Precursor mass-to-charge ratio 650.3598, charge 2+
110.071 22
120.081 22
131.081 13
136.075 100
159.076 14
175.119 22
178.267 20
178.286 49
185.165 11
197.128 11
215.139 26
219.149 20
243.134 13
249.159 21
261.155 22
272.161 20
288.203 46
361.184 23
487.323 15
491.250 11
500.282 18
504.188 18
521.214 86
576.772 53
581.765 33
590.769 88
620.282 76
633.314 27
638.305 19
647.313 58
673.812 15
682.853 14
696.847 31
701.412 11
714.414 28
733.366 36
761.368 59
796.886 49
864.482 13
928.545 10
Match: ELETITIPDLR (85%)
PTMs: none; Mass error: -2.4 ppm; Matched intensity: 13%; Bond coverage: 6 of 10; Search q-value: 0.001; Protein: Phospholipid transfer protein (PLTP, P55058); Position in protein: 45-55; Specificity: one end was not made by the enzyme
Assignments:
110.071 22 ?
120.081 22 ?
131.081 13 ?
136.075 100 ?
159.076 14 ?
175.119 22 y1
178.267 20 ?
178.286 49 ?
185.165 11 ?
197.128 11 ?
215.139 26 a2
219.149 20 ?
243.134 13 b2
249.159 21 ?
261.155 22 ?
272.161 20 ?
288.203 46 y2
361.184 23 ?
487.323 15 ?
491.250 11 ?
500.282 18 y4
504.188 18 ?
521.214 86 ?
576.772 53 ?
581.765 33 ?
590.769 88 ?
620.282 76 ?
633.314 27 ?
638.305 19 ?
647.313 58 ?
673.812 15 ?
682.853 14 ?
696.847 31 ?
701.412 11 ?
714.414 28 y6
733.366 36 ?
761.368 59 ?
796.886 49 ?
864.482 13 ?
928.545 10 y8

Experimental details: Biological source: Homo sapiens. The sample: material: conditioned medium; strain: leader subpopulation. Peptides were produced with trypsin as the protease. For these measurements the instrument was Thermo Orbitrap Fusion Lumos Tribrid and fragmentation was done by HCD.